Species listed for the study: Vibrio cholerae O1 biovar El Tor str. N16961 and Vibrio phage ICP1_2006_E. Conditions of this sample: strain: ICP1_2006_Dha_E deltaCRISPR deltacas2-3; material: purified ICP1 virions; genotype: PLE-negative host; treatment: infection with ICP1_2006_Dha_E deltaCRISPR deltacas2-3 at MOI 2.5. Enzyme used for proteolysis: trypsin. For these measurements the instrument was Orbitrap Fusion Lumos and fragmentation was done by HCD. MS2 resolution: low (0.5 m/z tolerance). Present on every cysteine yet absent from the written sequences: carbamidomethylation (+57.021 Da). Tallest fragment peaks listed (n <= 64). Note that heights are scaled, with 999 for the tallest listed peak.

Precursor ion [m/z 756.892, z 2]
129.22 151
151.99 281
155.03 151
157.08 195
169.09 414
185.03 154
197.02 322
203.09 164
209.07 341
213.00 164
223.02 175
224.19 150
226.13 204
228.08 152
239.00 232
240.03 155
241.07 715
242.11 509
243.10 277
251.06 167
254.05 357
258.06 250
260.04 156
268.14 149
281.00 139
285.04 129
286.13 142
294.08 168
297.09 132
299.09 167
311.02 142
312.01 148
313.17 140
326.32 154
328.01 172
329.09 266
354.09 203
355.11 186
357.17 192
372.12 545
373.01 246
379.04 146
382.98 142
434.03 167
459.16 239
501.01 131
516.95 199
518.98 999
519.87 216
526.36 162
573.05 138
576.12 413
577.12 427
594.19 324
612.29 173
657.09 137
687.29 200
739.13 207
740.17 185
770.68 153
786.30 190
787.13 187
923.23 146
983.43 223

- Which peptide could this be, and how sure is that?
  LGDSSAPVVNNSPQK - very high

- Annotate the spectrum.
  372.12 = y3 | 459.16 = y4 | 573.05 = y5 | 687.29 = y6 | 786.30 = y7 | 286.13 = b3 | 354.09 = y3-H2O | 268.14 = b3-H2O | 258.06 = a3 or y2-NH3

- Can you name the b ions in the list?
  b3.

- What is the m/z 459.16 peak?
  m/z 459.16 is assigned as y4, that is, the last 4 residues (SPQK), charge 1+.

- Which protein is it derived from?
  Uncharacterized protein ORF68 (ORF68, F1D190, Vibrio phage), residues 335 to 349.